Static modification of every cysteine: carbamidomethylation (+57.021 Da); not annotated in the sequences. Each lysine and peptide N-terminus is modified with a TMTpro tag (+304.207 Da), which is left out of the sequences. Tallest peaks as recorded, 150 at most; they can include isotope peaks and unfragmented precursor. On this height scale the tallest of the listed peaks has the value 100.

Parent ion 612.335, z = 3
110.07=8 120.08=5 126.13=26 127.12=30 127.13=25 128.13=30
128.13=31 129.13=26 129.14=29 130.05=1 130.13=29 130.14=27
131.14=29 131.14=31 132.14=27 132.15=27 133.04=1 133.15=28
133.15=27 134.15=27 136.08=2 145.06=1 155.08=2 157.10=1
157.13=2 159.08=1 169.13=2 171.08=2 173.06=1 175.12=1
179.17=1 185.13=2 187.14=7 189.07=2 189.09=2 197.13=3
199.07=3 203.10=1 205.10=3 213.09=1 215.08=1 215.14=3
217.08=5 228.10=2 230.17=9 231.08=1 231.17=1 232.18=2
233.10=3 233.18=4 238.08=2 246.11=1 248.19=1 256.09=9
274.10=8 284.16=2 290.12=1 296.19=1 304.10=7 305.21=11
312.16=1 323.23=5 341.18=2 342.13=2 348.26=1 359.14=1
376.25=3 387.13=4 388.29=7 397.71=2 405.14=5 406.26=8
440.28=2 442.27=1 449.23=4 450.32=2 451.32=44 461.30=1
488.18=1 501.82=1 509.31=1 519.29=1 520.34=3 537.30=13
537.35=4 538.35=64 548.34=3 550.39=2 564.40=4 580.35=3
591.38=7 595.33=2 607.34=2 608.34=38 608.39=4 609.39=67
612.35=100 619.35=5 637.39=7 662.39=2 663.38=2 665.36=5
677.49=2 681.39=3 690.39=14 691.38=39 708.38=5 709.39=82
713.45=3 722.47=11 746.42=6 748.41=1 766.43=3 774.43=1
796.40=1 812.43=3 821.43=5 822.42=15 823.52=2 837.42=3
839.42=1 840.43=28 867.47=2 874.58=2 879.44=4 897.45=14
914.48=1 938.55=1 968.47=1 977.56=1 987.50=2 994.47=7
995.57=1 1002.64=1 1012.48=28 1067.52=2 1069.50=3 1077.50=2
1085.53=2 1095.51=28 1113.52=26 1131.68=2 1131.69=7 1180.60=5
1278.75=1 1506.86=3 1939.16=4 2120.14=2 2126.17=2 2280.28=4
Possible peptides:
1. TMATMGDTLASK - 99%
Elemental formula: C65[13C]14H137N15[15N]4O25S2 | Monoisotopic mass: 1833.9826 Da | Matched intensity: 77% | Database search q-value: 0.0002
Assignments: 126.13: reporter ion; 127.12: reporter ion; 127.13: reporter ion; 128.13: reporter ion; 128.13: reporter ion; 129.13: reporter ion; 129.14: reporter ion; 130.13: reporter ion; 130.14: reporter ion; 131.14: reporter ion; 131.14: reporter ion; 132.14: reporter ion; 132.15: reporter ion; 133.15: reporter ion; 133.15: reporter ion; 134.15: reporter ion; 145.06: int GD-CO; 157.13: int LA-CO; 159.08: int AS; 173.06: int GD; 185.13: int LA; 187.14: int TL-CO; 189.07: int MG; 189.09: int DT-CO; 197.13: int TL-H2O; 199.07: int DT-H2O; 205.10: int TM-CO; 215.08: int TM-H2O; 215.14: int TL; 217.08: int DT; 233.10: int TM; 256.09: int GDT-H2O; 274.10: int GDT; 290.12: int TMG; 296.19: y3-H2O++; 304.10: int MGD; 305.21: tag ion; 405.14: int TMGD; 406.26: b1; 451.32: y1; 509.31: a2; 519.29: b2-H2O; 520.34: y2-H2O; 537.30: b2; 538.35: y2; 580.35: a3; 591.38: y3-H2O; 608.34: b3; 609.39: y3; 681.39: a4; 691.38: b4-H2O; 709.39: b4; 722.47: y4; 812.43: a5; 822.42: b5-H2O; 823.52: y5; 840.43: b5; 879.44: b6-H2O; 897.45: b6; 938.55: y6; 977.56: y7-H2O; 994.47: b7-H2O; 995.57: y7; 1012.48: b7; 1085.53: a8; 1095.51: b8-H2O; 1113.52: b8

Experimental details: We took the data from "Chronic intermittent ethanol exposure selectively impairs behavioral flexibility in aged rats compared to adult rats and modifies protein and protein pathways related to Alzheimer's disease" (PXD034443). Taxonomy: Rattus norvegicus. Sample conditions: material: hippocampus; time: young adult (8 weeks old at start); tmt mix: ethanol gavage and water gavage rats; fraction: 7. The protease used was trypsin. Note that the instrument was Q Exactive HF.